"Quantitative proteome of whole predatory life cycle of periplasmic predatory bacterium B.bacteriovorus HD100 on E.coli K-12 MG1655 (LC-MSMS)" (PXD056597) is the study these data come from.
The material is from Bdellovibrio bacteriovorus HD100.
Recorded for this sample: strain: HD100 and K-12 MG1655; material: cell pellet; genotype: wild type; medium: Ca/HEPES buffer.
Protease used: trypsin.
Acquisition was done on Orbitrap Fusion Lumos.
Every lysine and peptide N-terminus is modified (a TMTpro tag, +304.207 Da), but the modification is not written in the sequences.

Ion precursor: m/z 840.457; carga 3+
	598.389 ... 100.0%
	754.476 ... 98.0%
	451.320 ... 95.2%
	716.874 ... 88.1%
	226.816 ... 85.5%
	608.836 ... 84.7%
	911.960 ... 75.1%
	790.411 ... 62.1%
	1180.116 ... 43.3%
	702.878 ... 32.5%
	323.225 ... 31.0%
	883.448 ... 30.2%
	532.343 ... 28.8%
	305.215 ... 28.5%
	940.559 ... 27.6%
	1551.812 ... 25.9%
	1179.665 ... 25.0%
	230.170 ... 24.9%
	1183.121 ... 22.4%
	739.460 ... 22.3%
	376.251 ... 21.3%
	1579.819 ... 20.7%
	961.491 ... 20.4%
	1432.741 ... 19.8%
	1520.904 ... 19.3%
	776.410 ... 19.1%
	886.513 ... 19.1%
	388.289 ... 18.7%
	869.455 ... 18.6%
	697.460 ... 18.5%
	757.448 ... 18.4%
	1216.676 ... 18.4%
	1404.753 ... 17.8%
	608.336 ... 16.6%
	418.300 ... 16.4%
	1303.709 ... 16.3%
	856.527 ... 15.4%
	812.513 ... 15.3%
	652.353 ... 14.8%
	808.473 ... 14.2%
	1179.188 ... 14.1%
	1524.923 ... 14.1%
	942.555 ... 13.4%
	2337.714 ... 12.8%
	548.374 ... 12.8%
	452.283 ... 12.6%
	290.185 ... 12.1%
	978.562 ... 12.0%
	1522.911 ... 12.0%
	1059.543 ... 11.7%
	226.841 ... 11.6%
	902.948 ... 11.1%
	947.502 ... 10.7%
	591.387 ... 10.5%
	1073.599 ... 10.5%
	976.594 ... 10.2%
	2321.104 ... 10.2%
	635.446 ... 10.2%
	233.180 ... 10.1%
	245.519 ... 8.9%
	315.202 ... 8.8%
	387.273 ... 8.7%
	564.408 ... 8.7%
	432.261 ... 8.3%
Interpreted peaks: 451.320 y1 +K | 598.389 y2 +F | 697.460 y3 +V | 754.476 y4 +G | 940.559 y5 +W | 1216.676 b8 | 608.836 b8^2+ | 1303.709 b9 +S | 652.353 b9^2+ | 1432.741 b10 +E | 716.874 b10^2+ | 1579.819 b11 +F | 790.411 b11^2+ | 883.448 b12^2+ +W | 911.960 b13^2+ +G | 961.491 b14^2+ +V | 886.513 b5-17 | 902.948 b13-18^2+ | 1404.753 a10 | 1551.812 a11 | 305.215 tag ion
Possible identities: {"TRLPMPTDSEFWGVFK": 0.99}
Explained intensity: 54%
From protein: Prolyl oligopeptidase family protein (Bd3466, Q6MHS4)
Position in protein: 280-295
Species: Bdellovibrio bacteriovorus
Measured neutral mass: 2518.349 Da
Order not fixed by the main ion series: T1-D8